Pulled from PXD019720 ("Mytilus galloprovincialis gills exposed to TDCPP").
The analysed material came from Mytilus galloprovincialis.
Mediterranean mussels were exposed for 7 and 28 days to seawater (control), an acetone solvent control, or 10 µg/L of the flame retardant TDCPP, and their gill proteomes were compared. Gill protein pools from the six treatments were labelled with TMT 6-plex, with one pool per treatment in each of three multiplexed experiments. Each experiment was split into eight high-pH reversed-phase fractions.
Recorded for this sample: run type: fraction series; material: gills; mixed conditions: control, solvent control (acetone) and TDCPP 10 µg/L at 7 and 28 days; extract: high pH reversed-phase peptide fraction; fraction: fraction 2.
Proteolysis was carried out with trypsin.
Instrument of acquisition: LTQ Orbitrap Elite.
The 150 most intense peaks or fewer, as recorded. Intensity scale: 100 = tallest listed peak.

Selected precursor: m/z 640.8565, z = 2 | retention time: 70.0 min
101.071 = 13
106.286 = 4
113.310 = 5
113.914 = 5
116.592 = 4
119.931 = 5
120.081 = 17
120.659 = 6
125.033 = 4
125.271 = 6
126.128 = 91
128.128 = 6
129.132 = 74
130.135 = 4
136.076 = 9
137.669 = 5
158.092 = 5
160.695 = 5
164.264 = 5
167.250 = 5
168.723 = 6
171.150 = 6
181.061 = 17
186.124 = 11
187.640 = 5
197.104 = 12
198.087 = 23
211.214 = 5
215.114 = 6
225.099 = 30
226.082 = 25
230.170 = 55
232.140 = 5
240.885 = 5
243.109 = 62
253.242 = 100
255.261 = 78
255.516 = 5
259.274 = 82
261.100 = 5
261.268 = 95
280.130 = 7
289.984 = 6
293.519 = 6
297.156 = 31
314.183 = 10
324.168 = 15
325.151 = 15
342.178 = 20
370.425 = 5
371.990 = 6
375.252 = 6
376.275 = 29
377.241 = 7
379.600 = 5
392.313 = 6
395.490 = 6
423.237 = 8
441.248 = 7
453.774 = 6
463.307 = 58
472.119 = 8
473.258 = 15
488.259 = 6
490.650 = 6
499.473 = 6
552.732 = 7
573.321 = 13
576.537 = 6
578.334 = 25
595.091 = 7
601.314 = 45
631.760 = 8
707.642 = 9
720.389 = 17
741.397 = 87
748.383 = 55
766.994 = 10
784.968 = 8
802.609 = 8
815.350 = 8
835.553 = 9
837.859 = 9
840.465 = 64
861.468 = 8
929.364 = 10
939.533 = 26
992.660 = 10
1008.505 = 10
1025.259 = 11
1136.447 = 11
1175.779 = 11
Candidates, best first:
1. QNVVVYDSK(+229.16) [0.99]
Mods: a TMT 6/10/11-plex tag on K9; Theoretical neutral mass: 1279.6975 Da; Share of listed intensity explained: 43%; Backbone bonds with an ion: 7 of 8; Precursor neutral mass: 1279.698 Da; Stretches of unproven order: Q1-N2
Annotated peaks: 376.275: y1 +K(+229.16), 463.307: y2 +S, 578.334: y3 +D, 741.397: y4 +Y, 840.465: y5 +V, 939.533: y6 +V, 243.109: b2 +QN, 342.178: b3 +V, 441.248: b4 +V, 225.099: b2-H2O, 226.082: b2-NH3, 324.168: b3-H2O, 325.151: b3-NH3, 423.237: b4-H2O, 101.071: a1, 215.114: a2, 314.183: a3, 136.076: imm. Y, 230.170: whole tag, 126.128: reporter, 128.128: reporter, 129.132: reporter, 130.135: reporter